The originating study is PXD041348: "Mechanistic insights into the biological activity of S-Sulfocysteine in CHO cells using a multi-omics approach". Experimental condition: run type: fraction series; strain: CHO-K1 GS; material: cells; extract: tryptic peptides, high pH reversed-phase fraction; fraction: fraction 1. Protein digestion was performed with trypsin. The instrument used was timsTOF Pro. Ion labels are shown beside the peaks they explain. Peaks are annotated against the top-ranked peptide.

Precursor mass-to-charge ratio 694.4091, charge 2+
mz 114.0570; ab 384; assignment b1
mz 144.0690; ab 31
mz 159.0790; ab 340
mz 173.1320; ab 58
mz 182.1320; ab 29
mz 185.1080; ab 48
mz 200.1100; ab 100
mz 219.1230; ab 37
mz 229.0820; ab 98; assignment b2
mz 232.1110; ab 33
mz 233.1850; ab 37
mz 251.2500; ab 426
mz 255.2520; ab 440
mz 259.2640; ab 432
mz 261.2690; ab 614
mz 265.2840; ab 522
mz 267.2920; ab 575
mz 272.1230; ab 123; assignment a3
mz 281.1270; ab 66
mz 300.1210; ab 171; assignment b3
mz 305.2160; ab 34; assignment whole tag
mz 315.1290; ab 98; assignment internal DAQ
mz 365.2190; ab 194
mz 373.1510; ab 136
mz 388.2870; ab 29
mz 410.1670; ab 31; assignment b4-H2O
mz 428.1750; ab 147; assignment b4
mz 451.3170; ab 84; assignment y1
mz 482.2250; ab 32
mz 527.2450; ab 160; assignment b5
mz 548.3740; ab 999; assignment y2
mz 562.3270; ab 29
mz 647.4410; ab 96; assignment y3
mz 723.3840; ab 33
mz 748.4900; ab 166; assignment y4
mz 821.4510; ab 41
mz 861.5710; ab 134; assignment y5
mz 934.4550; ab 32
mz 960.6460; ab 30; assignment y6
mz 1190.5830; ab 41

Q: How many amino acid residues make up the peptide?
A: A total of 10 residues.

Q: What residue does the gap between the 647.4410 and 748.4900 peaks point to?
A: A difference of 101.0490 is observed; it matches threonine (T), residue mass 101.0477.

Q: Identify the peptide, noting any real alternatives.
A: {"[Acetyl]-ADAQVITVPK[TMTpro]": "secure"}

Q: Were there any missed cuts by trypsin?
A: None were missed.

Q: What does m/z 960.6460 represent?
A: m/z 960.6460 represents y6, namely the last 6 residues (VITVPK), charge 1+.